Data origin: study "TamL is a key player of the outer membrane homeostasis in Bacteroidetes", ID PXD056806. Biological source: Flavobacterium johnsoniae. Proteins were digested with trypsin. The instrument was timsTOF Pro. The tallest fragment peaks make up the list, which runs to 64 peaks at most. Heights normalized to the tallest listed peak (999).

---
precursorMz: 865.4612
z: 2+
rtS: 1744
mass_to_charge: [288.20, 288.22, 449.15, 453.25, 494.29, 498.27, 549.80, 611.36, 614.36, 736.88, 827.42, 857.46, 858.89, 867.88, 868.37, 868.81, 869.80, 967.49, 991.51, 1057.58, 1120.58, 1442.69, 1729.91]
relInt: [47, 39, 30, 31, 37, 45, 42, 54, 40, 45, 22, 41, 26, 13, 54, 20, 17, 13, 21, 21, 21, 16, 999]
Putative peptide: LQQQIESGVSEKDIR
P(correct): 90%
Modified residues: none
Monoisotopic mass: 1728.9006 Da
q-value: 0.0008
Species: Flavobacterium johnsoniae
Observed mass: 1728.908 Da
Fragment matches: precursor+ = 1729.91, b5+ = 611.36, b4+ = 498.27, b7+ = 827.42, b13+ = 1442.69